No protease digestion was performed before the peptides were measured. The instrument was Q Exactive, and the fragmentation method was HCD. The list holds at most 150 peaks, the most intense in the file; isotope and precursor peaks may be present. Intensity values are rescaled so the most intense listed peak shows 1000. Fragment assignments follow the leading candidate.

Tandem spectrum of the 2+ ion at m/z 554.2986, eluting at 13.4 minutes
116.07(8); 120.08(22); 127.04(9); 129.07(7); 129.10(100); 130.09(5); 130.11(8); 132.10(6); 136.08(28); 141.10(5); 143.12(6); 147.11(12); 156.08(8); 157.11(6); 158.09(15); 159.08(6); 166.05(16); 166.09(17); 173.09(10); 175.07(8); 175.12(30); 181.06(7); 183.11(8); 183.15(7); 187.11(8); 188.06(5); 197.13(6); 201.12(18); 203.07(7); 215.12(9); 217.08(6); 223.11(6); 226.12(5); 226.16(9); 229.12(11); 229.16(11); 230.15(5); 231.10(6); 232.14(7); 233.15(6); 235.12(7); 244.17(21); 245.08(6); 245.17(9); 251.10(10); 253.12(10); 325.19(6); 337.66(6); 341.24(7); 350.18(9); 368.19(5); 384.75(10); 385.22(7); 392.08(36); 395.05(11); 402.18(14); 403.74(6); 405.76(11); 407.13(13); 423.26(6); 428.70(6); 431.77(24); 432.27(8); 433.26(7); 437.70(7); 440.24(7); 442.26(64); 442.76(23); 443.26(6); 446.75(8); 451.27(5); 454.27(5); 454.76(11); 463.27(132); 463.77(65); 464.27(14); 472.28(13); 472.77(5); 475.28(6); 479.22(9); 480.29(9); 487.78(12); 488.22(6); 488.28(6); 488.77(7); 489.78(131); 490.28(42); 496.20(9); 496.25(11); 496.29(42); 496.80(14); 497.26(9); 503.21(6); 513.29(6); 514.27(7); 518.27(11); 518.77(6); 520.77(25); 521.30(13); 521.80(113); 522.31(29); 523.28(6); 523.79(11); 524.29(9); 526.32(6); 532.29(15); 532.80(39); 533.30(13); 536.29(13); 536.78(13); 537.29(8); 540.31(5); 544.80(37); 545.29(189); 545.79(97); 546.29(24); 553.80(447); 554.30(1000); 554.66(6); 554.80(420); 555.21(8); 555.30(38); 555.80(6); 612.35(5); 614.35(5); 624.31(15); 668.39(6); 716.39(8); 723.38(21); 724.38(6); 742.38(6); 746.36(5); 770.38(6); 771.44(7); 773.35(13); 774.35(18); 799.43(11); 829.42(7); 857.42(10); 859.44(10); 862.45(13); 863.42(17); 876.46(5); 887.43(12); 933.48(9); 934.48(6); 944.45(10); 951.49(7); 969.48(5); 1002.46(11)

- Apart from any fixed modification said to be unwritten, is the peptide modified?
  None.

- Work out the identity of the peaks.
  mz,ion
175.12,y1 +R
232.14,y2 +G
496.25,y4 +YT
624.31,y5 +Q
723.38,y6 +V
440.24,y7²⁺ +R
489.78,y8²⁺ +V
229.12,b2 +EV
385.22,b3 +R
612.35,b5 +VQ
876.46,b7 +YT
933.48,b8 +G
157.11,y1-H2O
158.09,y1-NH3
215.12,y2-NH3
862.45,y7-NH3
368.19,b3-NH3
201.12,a2
545.29,precursor-H2O²⁺
554.30,precursor²⁺
136.08,imm. Y
490.28,y8²⁺ 13C
545.79,precursor-H2O²⁺ 13C
546.29,precursor-H2O²⁺ 13C2
554.80,precursor²⁺ 13C
555.30,precursor²⁺ 13C2
724.38,y6 13C
934.48,b8 13C

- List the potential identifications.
  EVRVQYTGR
Match probability: 99%

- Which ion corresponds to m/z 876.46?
  m/z 876.46: b7, the first 7 residues (EVRVQYT), charge 1+.